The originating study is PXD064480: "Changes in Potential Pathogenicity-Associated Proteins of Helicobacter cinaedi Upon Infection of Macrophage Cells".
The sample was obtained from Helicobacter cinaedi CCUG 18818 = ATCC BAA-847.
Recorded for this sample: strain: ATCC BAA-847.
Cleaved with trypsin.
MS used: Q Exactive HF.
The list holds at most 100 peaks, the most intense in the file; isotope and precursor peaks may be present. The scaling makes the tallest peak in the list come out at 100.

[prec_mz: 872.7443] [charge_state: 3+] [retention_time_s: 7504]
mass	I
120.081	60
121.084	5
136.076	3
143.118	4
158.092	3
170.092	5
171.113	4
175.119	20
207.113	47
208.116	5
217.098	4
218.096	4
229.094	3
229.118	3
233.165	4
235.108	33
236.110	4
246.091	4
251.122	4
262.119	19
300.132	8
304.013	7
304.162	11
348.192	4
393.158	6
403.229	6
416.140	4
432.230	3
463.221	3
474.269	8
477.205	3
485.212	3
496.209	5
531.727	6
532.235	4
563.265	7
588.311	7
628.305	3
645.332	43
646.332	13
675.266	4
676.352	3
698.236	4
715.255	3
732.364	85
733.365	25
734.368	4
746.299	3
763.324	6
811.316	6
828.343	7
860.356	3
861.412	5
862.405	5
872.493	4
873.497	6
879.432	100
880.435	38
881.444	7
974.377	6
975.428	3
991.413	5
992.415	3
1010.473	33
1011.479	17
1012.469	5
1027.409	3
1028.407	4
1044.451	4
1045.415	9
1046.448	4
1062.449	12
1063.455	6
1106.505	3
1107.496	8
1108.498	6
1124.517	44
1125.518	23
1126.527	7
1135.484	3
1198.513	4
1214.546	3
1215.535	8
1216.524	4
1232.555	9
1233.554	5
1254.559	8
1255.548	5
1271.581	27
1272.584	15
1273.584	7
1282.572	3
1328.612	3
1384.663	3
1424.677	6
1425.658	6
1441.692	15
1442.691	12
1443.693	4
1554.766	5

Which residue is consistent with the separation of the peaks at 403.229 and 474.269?
It works out to 71.040, which fits alanine (A) (residue mass 71.037).

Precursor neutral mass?
M = (m/z − 1.00728) × 3 = 2615.211 Da.

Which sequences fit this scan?
* SFIDDNANNALGLFNMFSGNAVER (0.99)

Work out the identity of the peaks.
mz,ion
175.119,y1
304.162,y2
403.229,y3
474.269,y4
588.311,y5
645.332,y6
732.364,y7
879.432,y8
1010.473,y9
1124.517,y10
1271.581,y11
1384.663,y12
1441.692,y13
1554.766,y14
235.108,b2
348.192,b3
463.221,b4
763.324,b7
991.413,b9
1062.449,b10
1232.555,b12
158.092,y1-NH3
628.305,y6-NH3
862.405,y8-NH3
1106.505,y10-H2O
1107.496,y10-NH3
1254.559,y11-NH3
217.098,b2-H2O
675.266,b6-NH3
746.299,b7-NH3
974.377,b9-NH3
1045.415,b10-NH3
1214.546,b12-H2O
1215.535,b12-NH3
1328.612,b13-NH3
207.113,a2
143.118,internal LG-CO
171.113,internal LG
218.096,internal NM-CO
229.094,internal NN
229.118,internal ID
246.091,internal NM
262.119,internal FN
300.132,internal NAN
393.158,internal FNM
416.140,internal DDNA
120.081,imm. F
121.084,imm. F+i
208.116,a2+i
236.110,b2+i
646.332,y6+i
733.365,y7+i
734.368,y7+2i
880.435,y8+i
881.444,y8+2i
992.415,b9+i
1011.479,y9+i
1063.455,b10+i
1108.498,y10-NH3+i
1125.518,y10+i
1126.527,y10+2i
1233.554,b12+i
1272.584,y11+i
1273.584,y11+2i
1442.691,y13+i
1443.693,y13+2i

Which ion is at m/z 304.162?
That peak, m/z 304.162, is y2: the last 2 residues (ER), charge 1+.

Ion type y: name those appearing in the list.
y1, y2, y3, y4, y5, y6, y7, y8, y9, y10, y11, y12, y13 and y14.

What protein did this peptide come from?
Protein translocase subunit SecY (secY, A0AAI8MMW8), residues 37 to 60.

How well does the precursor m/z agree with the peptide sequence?
We calculate m/z 872.7431, so the error is +1.4 ppm.